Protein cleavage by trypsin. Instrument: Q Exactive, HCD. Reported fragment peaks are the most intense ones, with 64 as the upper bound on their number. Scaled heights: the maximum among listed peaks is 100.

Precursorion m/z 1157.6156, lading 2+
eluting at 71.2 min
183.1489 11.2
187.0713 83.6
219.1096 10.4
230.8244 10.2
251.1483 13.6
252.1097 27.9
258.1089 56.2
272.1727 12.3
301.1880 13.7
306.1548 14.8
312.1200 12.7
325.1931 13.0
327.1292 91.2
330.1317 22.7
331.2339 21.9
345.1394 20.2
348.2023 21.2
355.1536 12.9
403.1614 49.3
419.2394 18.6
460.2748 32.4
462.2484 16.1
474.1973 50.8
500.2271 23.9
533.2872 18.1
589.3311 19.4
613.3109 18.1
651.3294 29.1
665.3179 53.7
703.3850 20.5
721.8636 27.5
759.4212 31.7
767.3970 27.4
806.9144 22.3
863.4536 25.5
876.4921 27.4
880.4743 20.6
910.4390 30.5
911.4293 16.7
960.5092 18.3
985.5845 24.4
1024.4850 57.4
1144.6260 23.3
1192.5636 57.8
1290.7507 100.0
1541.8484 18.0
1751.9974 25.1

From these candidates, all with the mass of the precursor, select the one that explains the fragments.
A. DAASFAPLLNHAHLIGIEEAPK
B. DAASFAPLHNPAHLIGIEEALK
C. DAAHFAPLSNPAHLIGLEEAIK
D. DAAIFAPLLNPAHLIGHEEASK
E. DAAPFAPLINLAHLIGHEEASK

Option B. Compare the matched b and y ions: 7 for A, 18 for B, 14 for C, 4 for D and 3 for E.

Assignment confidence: near certain
Annotation:
  187.0713 b2
  251.1483 internal-LH
  252.1097 internal-HN
  258.1089 b3
  306.1548 internal-PAH
  312.1200 internal-EEA-H2O
  327.1292 b4-H2O
  330.1317 internal-EEA
  331.2339 y3
  345.1394 b4
  348.2023 internal-PLH
  419.2394 internal-APLH
  460.2748 y4
  462.2484 internal-PLHN
  474.1973 b5-H2O
  665.3179 b13^2+
  721.8636 b14^2+
  759.4212 y7
  806.9144 b16^2+
  863.4536 b17^2+
  876.4921 y16^2+
  910.4390 b9
  985.5845 y9
  1024.4850 b10
  1192.5636 b12
  1290.7507 y12
  1541.8484 y14
  1751.9974 y16